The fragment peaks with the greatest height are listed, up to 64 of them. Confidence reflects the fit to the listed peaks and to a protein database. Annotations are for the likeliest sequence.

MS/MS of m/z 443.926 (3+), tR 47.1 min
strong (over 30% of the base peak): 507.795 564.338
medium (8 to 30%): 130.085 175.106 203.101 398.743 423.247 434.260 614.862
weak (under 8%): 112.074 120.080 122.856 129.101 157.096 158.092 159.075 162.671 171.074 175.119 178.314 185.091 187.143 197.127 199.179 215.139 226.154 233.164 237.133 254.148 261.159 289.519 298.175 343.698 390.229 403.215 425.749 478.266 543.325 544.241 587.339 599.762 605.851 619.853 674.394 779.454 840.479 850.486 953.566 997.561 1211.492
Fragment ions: 175.119 -> y1+, 543.325 -> y5+, 398.743 -> y7++, 434.260 -> y8++, 507.795 -> y9++, 564.338 -> y10++, 614.862 -> y11++, 203.101 -> b2+, 158.092 -> y1-NH3+, 779.454 -> y7-NH3+, 390.229 -> y7-NH3++, 850.486 -> y8-NH3+, 425.749 -> y8-NH3++, 997.561 -> y9-NH3+, 605.851 -> y11-H2O++, 185.091 -> b2-H2O+, 298.175 -> b3-H2O+, 175.106 -> a2+, 187.143 -> internal TL-CO, 197.127 -> internal TL-H2O, 215.139 -> internal TL, 233.164 -> internal LF-CO, 261.159 -> internal LF, 120.080 -> immonium F
Rank 1: TTLFAPRPSIAR, probability 99%
Matched intensity: 81%
Bond coverage: 7 of 11
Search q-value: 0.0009
Residues the ladder does not order: P6-R7, P8-A11

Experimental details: The study's record names Yarrowia lipolytica and Rhodotorula toruloides. The sample: strain: IFO0880; material: cells; method: label-free data-dependent acquisition, Orbitrap Fusion Lumos. Proteins were cut into peptides with trypsin. Fragmentation | HCD.